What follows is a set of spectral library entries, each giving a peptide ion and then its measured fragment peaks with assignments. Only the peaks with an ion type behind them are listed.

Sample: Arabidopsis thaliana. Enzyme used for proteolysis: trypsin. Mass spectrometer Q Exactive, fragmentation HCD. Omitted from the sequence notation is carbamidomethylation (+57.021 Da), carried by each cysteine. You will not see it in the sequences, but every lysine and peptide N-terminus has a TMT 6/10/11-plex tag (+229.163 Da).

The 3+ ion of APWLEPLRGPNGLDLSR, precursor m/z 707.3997
175.12	36% (y1)
230.17	53% (whole tag)
245.12	10% (y2-NH3)
256.14	10% (int(PW-CO))
273.21	38% (a1)
284.14	19% (int(PW))
301.21	70% (b1)
375.23	70% (y3)
526.26	9% (int(PWLE))
584.34	29% (b3)
596.85	13% (b8(2+))
639.35	9% (y12-NH3(2+))
647.86	64% (y12(2+))
697.42	25% (b4)
701.40	11% (prec-H2O(3+))
712.38	7% (y13(2+))
759.43	8% (b12(2+))
768.93	11% (y14(2+))
798.47	8% (a5)
826.47	57% (b5)
861.97	8% (y15(2+))
871.46	13% (y8)
873.48	78% (b14(2+))
901.98	12% (y16-NH3(2+))
910.49	100% (y16(2+))
928.48	38% (y9)
930.02	8% (b15(2+))
973.53	11% (b16(2+))
974.03	16% (b16(2+) 13C)
1067.56	11% (y10-NH3)
1277.69	19% (y12-NH3)
Assignment confidence: firm, 99%